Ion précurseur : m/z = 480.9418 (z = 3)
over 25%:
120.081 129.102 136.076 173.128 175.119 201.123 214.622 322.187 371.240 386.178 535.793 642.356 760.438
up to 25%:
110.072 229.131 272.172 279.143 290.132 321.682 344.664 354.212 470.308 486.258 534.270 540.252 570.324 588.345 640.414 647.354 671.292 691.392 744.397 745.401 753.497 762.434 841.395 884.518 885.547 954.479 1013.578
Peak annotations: 175.119 (y1); 371.240 (y3); 470.308 (y4); 640.414 (y6); 753.497 (y7); 1013.578 (y9); 214.622 (b3²⁺); 279.143 (b4²⁺); 344.664 (b5²⁺); 486.258 (b8²⁺); 535.793 (b9²⁺); 354.212 (y3-NH3); 540.252 (b4-NH3); 671.292 (b5-NH3); 841.395 (b7-NH3); 954.479 (b8-NH3)
Rank 1: RRDEMLGLVPVR
Match confidence: almost certain
Modified residues: none
Elemental formula: C61H109N21O17S
Monoisotopic mass: 1439.8031 Da
Error: +0.3 ppm
Matched intensity: 33%
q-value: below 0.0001
Protein's organism: Mus musculus
Measured neutral mass: 1439.804 Da
Order taken from the database: R1-D3, G7-L8, P10-V11

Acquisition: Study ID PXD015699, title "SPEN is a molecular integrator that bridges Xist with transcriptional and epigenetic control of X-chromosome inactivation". Source species: Mus musculus. Protease for the digest: trypsin. The instrument was Q Exactive HF-X, and the fragmentation method was HCD.